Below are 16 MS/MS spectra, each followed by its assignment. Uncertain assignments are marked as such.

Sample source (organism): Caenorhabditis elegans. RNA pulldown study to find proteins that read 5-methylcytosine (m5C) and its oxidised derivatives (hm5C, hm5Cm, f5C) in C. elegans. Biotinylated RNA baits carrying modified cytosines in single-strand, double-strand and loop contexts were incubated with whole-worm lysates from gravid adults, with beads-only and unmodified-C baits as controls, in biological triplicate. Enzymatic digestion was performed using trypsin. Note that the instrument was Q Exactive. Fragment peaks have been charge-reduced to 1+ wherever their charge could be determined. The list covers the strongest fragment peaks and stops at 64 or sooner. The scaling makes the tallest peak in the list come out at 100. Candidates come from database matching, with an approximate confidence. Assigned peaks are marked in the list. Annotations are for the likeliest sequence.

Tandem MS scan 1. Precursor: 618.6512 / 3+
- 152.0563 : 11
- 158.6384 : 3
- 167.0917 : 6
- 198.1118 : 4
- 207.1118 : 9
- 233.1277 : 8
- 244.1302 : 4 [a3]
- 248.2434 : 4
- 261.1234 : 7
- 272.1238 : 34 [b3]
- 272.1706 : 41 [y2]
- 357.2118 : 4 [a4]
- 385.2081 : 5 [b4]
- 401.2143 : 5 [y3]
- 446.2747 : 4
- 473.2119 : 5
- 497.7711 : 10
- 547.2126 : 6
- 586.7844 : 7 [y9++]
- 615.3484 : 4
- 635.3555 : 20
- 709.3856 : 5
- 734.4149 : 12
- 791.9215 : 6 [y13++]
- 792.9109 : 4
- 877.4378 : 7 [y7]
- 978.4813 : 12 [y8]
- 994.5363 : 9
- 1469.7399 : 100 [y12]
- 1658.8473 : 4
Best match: GDVLPLSH[Carbamidomethyl]TITFDEPR 0.40; another sequence or form 0.60

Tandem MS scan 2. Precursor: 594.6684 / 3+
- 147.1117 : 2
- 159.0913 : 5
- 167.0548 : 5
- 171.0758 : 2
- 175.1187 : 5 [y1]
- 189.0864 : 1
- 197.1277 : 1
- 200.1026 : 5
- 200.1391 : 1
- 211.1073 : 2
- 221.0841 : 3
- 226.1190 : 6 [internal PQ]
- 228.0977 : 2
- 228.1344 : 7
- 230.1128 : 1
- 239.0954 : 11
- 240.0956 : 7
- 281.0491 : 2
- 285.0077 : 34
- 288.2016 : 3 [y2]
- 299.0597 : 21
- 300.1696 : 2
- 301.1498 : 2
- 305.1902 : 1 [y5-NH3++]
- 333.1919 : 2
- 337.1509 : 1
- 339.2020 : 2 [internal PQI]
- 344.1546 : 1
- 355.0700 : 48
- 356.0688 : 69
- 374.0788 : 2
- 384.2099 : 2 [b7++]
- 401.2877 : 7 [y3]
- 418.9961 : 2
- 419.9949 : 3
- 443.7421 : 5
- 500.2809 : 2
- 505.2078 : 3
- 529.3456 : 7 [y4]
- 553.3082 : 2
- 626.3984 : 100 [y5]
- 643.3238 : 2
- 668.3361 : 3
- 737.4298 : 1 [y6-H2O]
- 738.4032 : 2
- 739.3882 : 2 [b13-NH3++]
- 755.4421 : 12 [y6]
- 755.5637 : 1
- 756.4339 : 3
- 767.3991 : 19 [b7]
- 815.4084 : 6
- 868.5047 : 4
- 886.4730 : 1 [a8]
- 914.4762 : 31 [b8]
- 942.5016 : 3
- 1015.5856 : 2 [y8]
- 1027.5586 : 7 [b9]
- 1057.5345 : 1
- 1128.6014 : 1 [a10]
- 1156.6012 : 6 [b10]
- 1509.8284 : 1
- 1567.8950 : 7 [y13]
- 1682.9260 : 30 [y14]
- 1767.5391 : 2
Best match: VN[Deamidated]GRPLEFLEPQILR 0.65; another sequence or form 0.35

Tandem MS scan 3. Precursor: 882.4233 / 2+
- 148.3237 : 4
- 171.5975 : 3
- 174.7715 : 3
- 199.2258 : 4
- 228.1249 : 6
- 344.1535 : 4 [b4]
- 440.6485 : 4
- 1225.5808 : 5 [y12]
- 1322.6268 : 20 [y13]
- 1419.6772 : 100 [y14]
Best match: ASNAPPPQTSFGSTSGTR picked at isotope +1 0.60; another sequence or form 0.40

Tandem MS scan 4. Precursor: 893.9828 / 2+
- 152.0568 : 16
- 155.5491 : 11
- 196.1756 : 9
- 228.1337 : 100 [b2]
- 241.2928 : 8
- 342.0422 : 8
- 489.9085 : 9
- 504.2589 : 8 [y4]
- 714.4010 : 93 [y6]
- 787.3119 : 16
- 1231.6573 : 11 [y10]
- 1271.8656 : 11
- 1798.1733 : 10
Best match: LNISQFEQIPLDQ[Deamidated]LK 0.85; another sequence or form 0.15
Molecular formula: C81H131N19O26
Share of listed intensity explained: 68%
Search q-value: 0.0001
Protein: Nuclear anchorage protein 1 (anc-1, Q9N4M4)

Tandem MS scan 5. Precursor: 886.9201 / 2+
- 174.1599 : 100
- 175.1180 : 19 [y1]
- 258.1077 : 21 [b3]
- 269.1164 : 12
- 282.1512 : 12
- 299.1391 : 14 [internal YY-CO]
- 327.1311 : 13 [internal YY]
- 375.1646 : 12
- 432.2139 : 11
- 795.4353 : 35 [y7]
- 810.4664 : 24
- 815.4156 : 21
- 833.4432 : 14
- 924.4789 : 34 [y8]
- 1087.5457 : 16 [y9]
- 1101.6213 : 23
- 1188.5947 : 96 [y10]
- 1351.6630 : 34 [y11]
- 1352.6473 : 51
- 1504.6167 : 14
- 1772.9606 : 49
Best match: EAGYYTYESLAFTTR picked at isotope +1 0.90
Molecular formula: C81H114N18O27
Share of listed intensity explained: 45%
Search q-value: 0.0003
Protein: DNA repair protein RAD51 homolog (rad-51, Q95Q25)

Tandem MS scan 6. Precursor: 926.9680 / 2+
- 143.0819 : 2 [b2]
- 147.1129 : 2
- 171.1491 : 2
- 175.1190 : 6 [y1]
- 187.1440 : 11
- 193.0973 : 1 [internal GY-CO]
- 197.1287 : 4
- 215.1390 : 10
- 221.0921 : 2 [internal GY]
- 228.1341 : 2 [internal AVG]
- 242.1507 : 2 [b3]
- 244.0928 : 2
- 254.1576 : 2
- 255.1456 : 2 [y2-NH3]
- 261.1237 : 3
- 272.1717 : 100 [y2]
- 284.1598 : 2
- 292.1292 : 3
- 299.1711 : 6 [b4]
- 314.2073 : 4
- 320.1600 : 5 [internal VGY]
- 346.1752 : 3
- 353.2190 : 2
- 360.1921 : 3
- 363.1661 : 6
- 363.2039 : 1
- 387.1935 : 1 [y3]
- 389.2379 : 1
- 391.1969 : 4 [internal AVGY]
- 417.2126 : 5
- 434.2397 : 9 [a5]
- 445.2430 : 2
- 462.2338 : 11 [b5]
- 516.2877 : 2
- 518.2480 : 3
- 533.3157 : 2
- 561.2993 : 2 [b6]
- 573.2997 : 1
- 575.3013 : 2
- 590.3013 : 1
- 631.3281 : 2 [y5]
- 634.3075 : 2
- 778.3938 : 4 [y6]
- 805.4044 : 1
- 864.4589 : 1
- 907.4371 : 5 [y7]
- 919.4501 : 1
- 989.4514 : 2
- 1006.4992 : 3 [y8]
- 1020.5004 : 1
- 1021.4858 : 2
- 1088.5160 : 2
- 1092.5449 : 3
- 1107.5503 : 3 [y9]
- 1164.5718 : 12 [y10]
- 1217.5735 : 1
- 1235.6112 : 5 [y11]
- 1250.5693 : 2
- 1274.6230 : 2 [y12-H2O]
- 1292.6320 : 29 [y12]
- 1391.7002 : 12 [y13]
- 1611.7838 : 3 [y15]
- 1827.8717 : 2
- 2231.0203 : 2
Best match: AAVGYVGAGTVEFIMDPR 0.99
Molecular formula: C83H129N21O25S
Share of listed intensity explained: 71%
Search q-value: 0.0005
Protein: Methylcrotonoyl-CoA carboxylase subunit alpha, mitochondrial (mccc-1, O45430)
Peptide ends: one end was not made by the enzyme

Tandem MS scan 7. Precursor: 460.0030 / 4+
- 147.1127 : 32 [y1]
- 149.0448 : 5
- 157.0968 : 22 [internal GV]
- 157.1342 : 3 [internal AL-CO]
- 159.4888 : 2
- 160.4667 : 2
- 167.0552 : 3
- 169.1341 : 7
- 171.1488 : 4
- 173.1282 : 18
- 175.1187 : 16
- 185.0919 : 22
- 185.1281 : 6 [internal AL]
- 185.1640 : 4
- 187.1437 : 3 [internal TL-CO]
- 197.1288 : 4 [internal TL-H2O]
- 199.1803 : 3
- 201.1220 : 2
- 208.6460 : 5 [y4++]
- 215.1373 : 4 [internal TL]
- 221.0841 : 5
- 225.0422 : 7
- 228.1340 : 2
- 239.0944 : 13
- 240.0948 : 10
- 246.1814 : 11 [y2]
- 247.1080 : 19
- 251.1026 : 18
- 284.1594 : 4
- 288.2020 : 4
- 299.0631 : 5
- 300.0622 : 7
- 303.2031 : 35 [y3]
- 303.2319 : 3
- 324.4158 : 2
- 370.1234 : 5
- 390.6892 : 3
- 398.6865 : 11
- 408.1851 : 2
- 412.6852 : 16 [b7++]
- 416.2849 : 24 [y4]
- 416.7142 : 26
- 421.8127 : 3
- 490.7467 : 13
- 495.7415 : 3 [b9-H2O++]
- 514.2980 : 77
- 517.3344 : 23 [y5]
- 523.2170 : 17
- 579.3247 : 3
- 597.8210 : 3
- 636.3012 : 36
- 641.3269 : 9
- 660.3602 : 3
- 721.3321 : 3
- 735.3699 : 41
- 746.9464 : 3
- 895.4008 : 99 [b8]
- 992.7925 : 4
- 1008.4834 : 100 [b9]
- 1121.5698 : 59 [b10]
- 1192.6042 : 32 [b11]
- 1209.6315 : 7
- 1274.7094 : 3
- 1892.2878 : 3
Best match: N[Deamidated]GQTREHALLAQTLGVK 0.95
Molecular formula: C78H133N25O26
Share of listed intensity explained: 51%
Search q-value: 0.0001
Protein: Elongation factor 1-alpha (eef-1A.1, P53013)

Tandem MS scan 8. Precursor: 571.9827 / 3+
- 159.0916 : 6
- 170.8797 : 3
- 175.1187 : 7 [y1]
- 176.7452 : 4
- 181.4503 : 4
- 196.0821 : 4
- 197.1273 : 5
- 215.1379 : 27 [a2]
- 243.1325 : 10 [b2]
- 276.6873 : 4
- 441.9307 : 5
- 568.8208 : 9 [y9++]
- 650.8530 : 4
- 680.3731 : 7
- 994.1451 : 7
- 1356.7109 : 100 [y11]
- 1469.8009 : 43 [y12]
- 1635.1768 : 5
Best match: ELLGYFRQFGNVLR picked at isotope +2 0.60; another sequence or form 0.40

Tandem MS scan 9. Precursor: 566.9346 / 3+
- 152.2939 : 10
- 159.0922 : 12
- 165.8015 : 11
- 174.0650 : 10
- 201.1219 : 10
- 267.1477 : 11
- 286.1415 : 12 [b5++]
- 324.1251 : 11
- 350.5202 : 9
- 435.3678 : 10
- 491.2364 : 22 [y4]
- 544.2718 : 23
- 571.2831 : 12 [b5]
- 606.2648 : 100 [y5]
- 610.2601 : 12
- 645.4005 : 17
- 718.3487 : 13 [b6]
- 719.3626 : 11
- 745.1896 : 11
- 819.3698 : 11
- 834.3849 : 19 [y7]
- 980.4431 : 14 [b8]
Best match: GEREVFFDLN[Deamidated]GQMR 0.90
Molecular formula: C73H111N21O24S
Share of listed intensity explained: 52%
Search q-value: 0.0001
Protein: Pyruvate carboxylase 1 (pyc-1, O17732)

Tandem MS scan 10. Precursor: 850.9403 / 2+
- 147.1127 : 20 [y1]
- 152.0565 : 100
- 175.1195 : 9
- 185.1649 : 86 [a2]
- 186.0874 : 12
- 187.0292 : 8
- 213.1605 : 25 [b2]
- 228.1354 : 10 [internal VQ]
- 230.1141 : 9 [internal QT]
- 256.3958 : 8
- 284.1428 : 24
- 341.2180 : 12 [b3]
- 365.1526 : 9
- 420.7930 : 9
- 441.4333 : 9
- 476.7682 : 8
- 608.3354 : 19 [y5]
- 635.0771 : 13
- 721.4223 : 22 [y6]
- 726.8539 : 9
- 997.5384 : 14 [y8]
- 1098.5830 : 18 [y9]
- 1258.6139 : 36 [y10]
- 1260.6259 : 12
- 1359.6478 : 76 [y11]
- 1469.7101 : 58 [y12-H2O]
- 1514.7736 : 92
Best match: IVQTC[Carbamidomethyl]TFELFNSIK picked at isotope +1 0.99
Molecular formula: C77H122N18O23S
Share of listed intensity explained: 56%
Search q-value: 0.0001
Protein: MIF4G domain-containing protein (ifg-1, A0A486WX07)

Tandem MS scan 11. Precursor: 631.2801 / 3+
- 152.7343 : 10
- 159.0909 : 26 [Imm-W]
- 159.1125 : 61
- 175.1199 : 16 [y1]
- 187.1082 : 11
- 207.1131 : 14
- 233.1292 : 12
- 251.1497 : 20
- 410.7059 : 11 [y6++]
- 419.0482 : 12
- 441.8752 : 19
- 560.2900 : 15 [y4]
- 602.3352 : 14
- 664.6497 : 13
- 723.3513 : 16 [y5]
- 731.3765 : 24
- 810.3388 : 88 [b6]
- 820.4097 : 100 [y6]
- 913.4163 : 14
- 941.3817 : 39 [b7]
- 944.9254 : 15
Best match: FRDFEDMMPYWAQR 0.90
Molecular formula: C86H118N22O23S2
Share of listed intensity explained: 57%
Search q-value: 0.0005
Protein: Stress-induced protein 1 (sip-1, Q20363)
Peptide ends: one end was not made by the enzyme

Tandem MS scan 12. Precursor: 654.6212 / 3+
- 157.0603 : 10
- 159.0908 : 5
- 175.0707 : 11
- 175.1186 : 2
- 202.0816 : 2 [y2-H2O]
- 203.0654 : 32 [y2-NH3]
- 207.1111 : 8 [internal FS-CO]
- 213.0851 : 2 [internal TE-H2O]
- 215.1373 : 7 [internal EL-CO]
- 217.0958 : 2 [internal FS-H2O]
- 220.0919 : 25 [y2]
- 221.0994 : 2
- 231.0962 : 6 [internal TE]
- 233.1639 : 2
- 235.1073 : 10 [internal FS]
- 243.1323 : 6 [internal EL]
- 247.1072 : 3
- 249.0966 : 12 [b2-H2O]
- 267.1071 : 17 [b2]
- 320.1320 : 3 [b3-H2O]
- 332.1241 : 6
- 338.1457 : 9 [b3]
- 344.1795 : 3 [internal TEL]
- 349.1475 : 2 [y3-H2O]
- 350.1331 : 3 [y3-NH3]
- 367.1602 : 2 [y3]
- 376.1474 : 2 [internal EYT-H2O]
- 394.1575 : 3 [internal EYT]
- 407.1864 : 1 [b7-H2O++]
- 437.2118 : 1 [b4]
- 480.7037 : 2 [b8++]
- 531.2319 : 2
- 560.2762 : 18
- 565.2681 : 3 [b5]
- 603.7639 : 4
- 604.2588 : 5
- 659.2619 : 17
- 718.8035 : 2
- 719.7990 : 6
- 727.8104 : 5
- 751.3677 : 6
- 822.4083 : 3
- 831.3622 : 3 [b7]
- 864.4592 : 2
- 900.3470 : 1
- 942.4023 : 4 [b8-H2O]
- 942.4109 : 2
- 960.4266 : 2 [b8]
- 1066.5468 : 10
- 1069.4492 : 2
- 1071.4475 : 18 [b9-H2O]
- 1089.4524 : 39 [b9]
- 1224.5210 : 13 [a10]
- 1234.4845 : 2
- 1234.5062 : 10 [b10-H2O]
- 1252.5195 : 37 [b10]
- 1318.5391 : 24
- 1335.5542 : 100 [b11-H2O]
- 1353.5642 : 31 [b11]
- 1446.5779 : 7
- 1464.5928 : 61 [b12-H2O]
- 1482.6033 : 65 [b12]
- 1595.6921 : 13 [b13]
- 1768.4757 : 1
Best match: EHAVQHEEEYTELFSN 0.99
Molecular formula: C85H120N22O32
Share of listed intensity explained: 78%
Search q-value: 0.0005
Protein: Propionyl-CoA carboxylase beta chain, mitochondrial (pccb-1, Q20676)
Peptide ends: one end was not made by the enzyme

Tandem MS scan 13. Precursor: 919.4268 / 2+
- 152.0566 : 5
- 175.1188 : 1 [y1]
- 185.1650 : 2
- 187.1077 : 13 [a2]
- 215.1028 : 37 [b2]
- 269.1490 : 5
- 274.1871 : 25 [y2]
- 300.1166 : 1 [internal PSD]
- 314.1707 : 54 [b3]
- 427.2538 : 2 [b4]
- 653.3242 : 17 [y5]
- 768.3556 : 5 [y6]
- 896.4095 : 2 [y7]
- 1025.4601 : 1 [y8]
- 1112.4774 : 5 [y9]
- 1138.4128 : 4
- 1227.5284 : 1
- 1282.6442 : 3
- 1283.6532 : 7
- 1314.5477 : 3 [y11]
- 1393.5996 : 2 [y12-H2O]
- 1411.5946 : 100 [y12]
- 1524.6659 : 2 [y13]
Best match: DVVIPSDSEQN[Deamidated]TYDVR 0.98
Molecular formula: C77H120N20O32
Share of listed intensity explained: 91%
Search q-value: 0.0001
Protein: Acetyl-CoA carboxylase (pod-2, H2L0M0)

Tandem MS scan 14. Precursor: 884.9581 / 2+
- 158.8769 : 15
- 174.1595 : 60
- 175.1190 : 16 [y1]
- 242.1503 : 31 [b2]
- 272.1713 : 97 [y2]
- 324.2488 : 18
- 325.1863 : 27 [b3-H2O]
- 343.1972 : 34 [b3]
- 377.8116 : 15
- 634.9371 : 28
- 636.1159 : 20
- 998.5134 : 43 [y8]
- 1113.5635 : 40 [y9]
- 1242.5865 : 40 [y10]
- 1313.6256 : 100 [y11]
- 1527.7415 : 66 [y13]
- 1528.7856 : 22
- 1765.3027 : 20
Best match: LQTLAEN[Deamidated]NEQILEPR 0.95
Molecular formula: C75H125N21O28
Share of listed intensity explained: 71%
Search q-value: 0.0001
Protein: Eukaryotic translation initiation factor 3 subunit C (eif-3.C, O02328)

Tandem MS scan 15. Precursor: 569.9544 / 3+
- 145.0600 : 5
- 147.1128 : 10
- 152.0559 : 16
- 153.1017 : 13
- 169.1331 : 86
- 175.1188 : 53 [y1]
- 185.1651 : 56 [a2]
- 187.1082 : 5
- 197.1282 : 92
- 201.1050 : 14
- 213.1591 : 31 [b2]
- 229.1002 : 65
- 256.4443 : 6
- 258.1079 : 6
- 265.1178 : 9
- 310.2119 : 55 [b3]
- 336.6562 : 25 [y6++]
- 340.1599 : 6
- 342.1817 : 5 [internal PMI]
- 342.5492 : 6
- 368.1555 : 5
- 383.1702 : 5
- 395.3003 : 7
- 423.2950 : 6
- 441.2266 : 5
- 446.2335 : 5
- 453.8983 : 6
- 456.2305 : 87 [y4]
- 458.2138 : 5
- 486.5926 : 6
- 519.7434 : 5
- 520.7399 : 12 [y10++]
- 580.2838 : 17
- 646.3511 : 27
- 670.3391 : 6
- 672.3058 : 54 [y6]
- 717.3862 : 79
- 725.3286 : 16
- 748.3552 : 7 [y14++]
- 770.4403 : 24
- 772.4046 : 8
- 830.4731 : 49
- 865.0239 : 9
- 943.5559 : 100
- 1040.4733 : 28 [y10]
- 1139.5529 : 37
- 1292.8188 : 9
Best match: IVPMINPDGVTN[Deamidated]GSHR 0.80; another sequence or form 0.20

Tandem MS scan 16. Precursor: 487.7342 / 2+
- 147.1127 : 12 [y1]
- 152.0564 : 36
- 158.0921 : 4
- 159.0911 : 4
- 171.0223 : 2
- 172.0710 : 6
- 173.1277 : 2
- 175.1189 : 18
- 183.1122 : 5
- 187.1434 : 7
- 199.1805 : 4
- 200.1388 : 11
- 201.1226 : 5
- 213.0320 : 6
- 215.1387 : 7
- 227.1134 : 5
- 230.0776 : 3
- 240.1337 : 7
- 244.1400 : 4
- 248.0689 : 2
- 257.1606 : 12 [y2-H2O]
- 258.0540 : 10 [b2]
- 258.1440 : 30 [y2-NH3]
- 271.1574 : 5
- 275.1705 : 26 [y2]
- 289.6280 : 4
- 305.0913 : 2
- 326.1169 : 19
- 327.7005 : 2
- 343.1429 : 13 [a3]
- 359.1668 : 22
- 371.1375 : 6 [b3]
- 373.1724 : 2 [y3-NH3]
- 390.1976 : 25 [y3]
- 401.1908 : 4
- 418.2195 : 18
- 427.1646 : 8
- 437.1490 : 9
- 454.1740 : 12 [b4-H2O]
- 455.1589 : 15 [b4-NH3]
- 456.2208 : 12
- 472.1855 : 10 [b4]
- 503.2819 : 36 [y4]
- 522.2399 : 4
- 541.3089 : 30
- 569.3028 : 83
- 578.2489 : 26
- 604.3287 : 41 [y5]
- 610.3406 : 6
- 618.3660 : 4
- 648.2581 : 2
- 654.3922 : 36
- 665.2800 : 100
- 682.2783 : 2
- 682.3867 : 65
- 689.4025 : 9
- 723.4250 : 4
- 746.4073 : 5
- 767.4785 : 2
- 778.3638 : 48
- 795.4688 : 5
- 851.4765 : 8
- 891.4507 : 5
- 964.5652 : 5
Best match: C[Carbamidomethyl]N[Ammonia-loss]LTLDQK 0.75; another sequence or form 0.25